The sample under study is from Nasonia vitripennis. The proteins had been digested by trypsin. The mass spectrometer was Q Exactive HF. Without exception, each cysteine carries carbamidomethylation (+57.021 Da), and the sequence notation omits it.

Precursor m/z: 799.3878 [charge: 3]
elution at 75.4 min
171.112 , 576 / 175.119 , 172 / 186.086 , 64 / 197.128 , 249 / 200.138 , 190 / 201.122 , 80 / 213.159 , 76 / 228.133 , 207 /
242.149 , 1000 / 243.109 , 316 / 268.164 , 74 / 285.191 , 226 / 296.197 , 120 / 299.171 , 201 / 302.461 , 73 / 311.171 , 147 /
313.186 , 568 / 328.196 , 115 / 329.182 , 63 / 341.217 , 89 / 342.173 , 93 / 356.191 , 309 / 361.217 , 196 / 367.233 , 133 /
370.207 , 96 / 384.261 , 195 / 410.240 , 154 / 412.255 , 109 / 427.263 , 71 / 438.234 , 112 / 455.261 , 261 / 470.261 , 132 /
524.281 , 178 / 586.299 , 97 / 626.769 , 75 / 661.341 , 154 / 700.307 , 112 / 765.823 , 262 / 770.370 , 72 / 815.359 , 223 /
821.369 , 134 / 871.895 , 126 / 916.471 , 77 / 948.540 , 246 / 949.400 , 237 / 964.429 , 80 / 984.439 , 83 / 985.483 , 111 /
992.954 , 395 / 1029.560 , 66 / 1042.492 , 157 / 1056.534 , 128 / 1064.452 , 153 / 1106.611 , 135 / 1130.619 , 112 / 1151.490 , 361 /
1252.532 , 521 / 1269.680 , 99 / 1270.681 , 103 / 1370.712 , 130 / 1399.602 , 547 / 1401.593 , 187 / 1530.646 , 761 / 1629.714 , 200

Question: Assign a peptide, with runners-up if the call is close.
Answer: GLAAVGGQLVMFTSDQCHYSVR (confidence 0.99)

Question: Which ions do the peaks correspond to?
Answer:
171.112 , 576 b(2) / 175.119 , 172 y(1) / 186.086 , 64 int GQ / 197.128 , 249 none / 200.138 , 190 none / 201.122 , 80 none / 213.159 , 76 int LV / 228.133 , 207 int AVG /
242.149 , 1000 b(3) / 243.109 , 316 int GGQ / 268.164 , 74 none / 285.191 , 226 a(4) / 296.197 , 120 none / 299.171 , 201 int GQL / 302.461 , 73 none / 311.171 , 147 none /
313.186 , 568 b(4) / 328.196 , 115 none / 329.182 , 63 none / 341.217 , 89 int QLV / 342.173 , 93 none / 356.191 , 309 int GGQL / 361.217 , 196 y(3) / 367.233 , 133 none /
370.207 , 96 none / 384.261 , 195 a(5) / 410.240 , 154 none / 412.255 , 109 b(5) / 427.263 , 71 none / 438.234 , 112 none / 455.261 , 261 none / 470.261 , 132 none /
524.281 , 178 y(4) / 586.299 , 97 none / 626.769 , 75 y(10)(2+) / 661.341 , 154 y(5) / 700.307 , 112 y(11)(2+) / 765.823 , 262 y(12)(2+) / 770.370 , 72 none / 815.359 , 223 y(13)(2+) /
821.369 , 134 y(6) / 871.895 , 126 y(14)(2+) / 916.471 , 77 none / 948.540 , 246 none / 949.400 , 237 none / 964.429 , 80 y(16)(2+) / 984.439 , 83 y(17)-NH3(2+) / 985.483 , 111 none /
992.954 , 395 y(17)(2+) / 1029.560 , 66 none / 1042.492 , 157 y(18)(2+) / 1056.534 , 128 none / 1064.452 , 153 y(8) / 1106.611 , 135 none / 1130.619 , 112 none / 1151.490 , 361 y(9) /
1252.532 , 521 y(10) / 1269.680 , 99 none / 1270.681 , 103 none / 1370.712 , 130 none / 1399.602 , 547 y(11) / 1401.593 , 187 none / 1530.646 , 761 y(12) / 1629.714 , 200 y(13)

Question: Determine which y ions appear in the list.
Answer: y1, y3, y4, y5, y6, y8, y9, y10, y11, y12, y13, y14, y16, y17 and y18.